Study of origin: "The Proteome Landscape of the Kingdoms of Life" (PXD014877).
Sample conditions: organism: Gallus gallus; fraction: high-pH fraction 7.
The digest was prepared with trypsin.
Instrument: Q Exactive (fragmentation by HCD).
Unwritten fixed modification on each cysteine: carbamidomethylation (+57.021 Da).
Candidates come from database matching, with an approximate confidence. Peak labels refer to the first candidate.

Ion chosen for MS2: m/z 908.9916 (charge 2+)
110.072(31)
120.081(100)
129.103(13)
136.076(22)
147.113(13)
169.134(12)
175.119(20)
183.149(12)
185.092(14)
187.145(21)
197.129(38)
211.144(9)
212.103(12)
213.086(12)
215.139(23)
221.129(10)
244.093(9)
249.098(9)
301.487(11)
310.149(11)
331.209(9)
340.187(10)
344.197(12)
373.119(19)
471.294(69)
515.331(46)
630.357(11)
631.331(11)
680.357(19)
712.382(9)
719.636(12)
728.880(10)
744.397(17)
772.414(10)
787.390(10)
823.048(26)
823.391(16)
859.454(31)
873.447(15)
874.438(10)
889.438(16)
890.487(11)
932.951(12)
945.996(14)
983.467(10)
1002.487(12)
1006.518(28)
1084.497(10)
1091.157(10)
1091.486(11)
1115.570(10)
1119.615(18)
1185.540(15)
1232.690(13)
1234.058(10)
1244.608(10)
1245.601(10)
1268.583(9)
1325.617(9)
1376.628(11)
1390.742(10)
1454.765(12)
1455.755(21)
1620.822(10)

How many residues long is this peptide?
17 residues in total.

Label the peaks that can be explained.
120.081  immonium F
471.294  y4
197.129  b2
859.454  y8
1006.518  y9
680.357  b7-H2O
1119.615  y10
147.113  y1
1232.690  y11
129.103  y1-H2O
169.134  a2
1390.742  y13
1620.822  y15
772.414  y7

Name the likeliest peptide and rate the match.
VPTEGTLLFSSVDPNIK
Probability correct: 99%
Alternative assignments: none found

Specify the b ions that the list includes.
b2.

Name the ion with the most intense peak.
m/z 120.081 is immonium F: the immonium ion of phenylalanine.